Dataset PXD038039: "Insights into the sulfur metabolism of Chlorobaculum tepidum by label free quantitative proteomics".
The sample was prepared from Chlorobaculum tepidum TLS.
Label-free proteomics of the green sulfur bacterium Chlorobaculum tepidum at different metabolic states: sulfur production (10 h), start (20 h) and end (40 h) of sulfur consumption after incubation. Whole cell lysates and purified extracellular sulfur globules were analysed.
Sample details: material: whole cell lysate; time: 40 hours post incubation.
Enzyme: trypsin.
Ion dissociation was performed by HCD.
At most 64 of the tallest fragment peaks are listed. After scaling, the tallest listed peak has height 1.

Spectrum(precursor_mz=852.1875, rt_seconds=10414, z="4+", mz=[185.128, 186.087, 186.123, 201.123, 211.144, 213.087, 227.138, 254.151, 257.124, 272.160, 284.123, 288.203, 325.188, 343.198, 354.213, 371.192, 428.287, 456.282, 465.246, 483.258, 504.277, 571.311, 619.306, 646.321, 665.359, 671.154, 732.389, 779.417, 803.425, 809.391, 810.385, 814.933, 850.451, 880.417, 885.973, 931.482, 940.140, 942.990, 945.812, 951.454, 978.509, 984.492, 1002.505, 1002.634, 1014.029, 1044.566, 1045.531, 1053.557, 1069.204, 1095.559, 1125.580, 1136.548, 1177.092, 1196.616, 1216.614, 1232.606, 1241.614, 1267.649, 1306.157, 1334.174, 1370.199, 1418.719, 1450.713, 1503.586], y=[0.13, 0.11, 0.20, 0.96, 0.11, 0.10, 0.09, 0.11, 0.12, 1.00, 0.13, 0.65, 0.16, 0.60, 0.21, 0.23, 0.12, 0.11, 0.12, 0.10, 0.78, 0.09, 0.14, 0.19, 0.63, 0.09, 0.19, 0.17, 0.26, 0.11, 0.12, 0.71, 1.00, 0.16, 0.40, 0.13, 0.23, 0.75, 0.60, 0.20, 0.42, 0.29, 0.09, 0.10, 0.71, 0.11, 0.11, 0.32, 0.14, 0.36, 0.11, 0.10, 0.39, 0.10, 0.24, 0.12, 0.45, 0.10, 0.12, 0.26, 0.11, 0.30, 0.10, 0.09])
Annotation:
185.128	internal LA
186.087	internal AN
186.123	internal GK
201.123	b2
213.087	internal DP
254.151	b3-H2O
257.124	internal AAN
272.160	b3
284.123	internal DPA
288.203	y2
325.188	b4-H2O
343.198	b4
354.213	internal PAGK
371.192	internal ELQ
428.287	a5
456.282	b5
483.258	internal PAGKE
504.277	y4
571.311	b6
619.306	y5
646.321	internal PAGKEY
665.359	y11++
732.389	y6
779.417	y13++
803.425	y7
809.391	b16-H2O++
814.933	y14++
850.451	y15++
885.973	y16++
931.482	y8
942.990	y17++
945.812	y26+++
978.509	y18++
1014.029	y19++
1044.566	y9
1045.531	y29+++
1053.557	b11
1069.204	y30+++
1095.559	y20++
1177.092	y21++
1216.614	b12
1232.606	y22-H2O++
1241.614	y22++
1334.174	y24++
1450.713	b14
Plausible peptides:
- SLAAIDPAGKEYYAANAAALDRELQALDSEIR (prob. 99%)
Modified residues: none; Molecular formula: C148H237N41O51; Precursor mass error: -0.1 ppm; Explained intensity: 85%; Bonds covered: 24 of 31; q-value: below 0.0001; Protein: Adhesion protein, putative (CT2106, Q8KAQ0); Position in protein: 206-237; Species: Chlorobaculum tepidum